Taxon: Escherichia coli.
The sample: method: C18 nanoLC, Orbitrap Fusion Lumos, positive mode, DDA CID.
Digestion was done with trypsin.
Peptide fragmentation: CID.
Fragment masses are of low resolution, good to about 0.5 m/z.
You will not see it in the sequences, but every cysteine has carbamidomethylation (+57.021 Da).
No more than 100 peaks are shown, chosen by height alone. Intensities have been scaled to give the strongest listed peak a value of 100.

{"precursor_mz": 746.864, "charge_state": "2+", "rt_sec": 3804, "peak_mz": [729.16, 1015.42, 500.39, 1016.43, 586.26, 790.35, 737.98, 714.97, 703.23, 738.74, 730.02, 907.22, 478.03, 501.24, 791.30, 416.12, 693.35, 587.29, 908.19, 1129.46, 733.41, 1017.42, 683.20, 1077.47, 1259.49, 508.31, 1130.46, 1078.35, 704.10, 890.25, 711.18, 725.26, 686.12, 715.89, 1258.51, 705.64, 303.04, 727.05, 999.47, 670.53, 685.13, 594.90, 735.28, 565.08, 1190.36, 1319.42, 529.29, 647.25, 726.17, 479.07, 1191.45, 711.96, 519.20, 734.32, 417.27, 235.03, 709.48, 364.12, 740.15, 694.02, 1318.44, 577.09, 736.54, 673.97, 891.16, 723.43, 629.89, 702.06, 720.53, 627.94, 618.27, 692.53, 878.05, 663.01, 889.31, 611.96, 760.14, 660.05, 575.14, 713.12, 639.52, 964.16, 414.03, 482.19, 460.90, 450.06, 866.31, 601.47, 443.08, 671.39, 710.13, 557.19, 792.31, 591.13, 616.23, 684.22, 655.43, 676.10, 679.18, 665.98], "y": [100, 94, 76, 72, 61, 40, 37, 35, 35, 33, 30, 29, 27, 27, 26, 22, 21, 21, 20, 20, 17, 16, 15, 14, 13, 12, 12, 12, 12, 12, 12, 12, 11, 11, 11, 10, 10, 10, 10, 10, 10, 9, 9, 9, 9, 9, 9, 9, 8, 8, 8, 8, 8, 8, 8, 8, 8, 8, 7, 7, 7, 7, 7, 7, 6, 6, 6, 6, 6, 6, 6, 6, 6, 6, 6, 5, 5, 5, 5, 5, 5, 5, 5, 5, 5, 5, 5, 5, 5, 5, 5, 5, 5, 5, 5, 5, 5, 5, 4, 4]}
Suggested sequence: SM[+15.9949]ENPQGFGLLQR
Confidence: 0.99
Elemental formula: C63H101N19O21S | Calculated mass: 1491.7140 Da | Species: Escherichia coli | Neutral mass: 1491.713 Da | Peptide ends: one end was not made by the enzyme | Order not shown by the fragments: S1-M2
Ion assignments: {"235.03": "b2", "303.04": "y2", "364.12": "b3", "416.12": "y3", "417.27": "y3 iso1", "450.06": "a4", "478.03": "b4", "479.07": "b4 iso1", "508.31": "y9^2", "529.29": "y4", "557.19": "b5-H2O", "575.14": "b5", "586.26": "y5", "587.29": "y5 iso1", "629.89": "y11^2", "685.13": "b6-H2O", "686.12": "b6-NH3", "703.23": "b6 or y12^2", "733.41": "y6", "734.32": "y6 iso1", "737.98": "precursor-H2O^2", "760.14": "b7", "790.35": "y7", "791.30": "y7 iso1", "889.31": "b8-H2O", "890.25": "b8-NH3", "891.16": "b8-NH3 iso1", "907.22": "b8", "908.19": "b8 iso1", "964.16": "b9", "1015.42": "y9", "1016.43": "y9 iso1", "1077.47": "b10", "1078.35": "b10 iso1", "1129.46": "y10", "1130.46": "y10 iso1", "1190.36": "b11", "1191.45": "b11 iso1", "1258.51": "y11", "1318.44": "b12"}